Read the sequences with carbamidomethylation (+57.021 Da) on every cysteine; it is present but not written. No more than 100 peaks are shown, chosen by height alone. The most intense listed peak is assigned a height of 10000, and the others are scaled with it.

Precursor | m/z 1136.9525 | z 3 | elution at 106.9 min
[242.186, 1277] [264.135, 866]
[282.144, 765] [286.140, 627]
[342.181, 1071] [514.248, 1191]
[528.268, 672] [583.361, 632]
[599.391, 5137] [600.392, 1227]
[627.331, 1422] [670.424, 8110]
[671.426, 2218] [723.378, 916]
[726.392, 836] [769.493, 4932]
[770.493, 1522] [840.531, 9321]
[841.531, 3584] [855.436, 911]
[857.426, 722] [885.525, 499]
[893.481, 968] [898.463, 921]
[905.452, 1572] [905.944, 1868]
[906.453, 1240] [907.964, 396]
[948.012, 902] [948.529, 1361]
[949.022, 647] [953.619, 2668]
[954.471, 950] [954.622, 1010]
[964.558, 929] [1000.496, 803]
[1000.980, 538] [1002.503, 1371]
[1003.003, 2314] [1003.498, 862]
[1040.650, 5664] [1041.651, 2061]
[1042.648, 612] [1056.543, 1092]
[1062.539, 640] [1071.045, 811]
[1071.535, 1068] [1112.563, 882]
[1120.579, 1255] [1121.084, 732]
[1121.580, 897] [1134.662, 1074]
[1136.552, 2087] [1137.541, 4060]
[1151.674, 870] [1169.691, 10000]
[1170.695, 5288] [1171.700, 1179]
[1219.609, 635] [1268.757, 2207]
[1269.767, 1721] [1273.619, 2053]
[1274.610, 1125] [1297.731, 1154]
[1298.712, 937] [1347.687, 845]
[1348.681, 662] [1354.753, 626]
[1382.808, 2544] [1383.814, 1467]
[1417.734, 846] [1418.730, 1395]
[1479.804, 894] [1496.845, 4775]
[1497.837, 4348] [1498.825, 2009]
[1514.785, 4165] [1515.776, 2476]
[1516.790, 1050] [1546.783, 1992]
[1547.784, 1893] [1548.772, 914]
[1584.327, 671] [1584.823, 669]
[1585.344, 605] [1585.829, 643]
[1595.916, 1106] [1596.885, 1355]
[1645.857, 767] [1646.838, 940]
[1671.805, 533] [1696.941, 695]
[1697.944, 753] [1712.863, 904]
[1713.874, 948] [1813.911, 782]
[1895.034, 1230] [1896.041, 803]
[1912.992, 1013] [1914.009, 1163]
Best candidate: LKPPFPANVGLYGCPTTVNNVESIAVAPTILR
Posterior probability: 99%
PTMs: only the fixed ones
Elemental formula: C155H250N40O44S
Monoisotopic mass: 3407.8275 Da
Share of listed intensity explained: 69%
Bond coverage: 19 of 31
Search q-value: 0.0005
Interpreted peaks: b2 at 242.186 | internal PPF at 342.181 | b5 at 583.361 | y5 at 599.391 | y5+i at 600.392 | y6 at 670.424 | y6+i at 671.426 | y7 at 769.493 | y7+i at 770.493 | y8 at 840.531 | y8+i at 841.531 | b17-H2O²⁺ at 898.463 | b18-H2O²⁺ at 948.012 | y9 at 953.619 | y9+i at 954.622 | b9 at 964.558 | y10 at 1040.650 | y10+i at 1041.651 | y10+2i at 1042.648 | y20²⁺ at 1056.543 | b20-NH3²⁺ at 1062.539 | b20²⁺ at 1071.045 | b21²⁺ at 1120.579 | b21²⁺+i at 1121.084 | b21²⁺+2i at 1121.580 | b11 at 1134.662 | y11-H2O at 1151.674 | y11 at 1169.691 | y11+i at 1170.695 | y11+2i at 1171.700 | b23-H2O²⁺ at 1219.609 | y12 at 1268.757 | y12+i at 1269.767 | b12 at 1297.731 | b13 at 1354.753 | y13 at 1382.808 | y13+i at 1383.814 | y14-NH3 at 1479.804 | y14 at 1496.845 | y14+i at 1497.837 | b14 at 1514.785 | b14+i at 1515.776 | b14+2i at 1516.790 | y30²⁺ at 1584.327 | y30²⁺+i at 1584.823 | y15 at 1595.916 | y16 at 1696.941 | y16+i at 1697.944 | b16 at 1712.863 | b16+i at 1713.874 | b17 at 1813.911 | y18 at 1895.034 | y18+i at 1896.041 | b18 at 1912.992 | b18+i at 1914.009

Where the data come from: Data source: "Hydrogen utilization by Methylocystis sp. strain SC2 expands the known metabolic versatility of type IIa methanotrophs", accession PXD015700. Sample from Methylocystis hydrogenophila. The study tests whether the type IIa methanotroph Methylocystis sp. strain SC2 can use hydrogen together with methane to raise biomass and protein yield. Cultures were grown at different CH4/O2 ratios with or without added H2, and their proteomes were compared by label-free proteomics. The sample: strain: SC2; material: cells. Enzyme used for proteolysis: trypsin. Instrument | Q Exactive.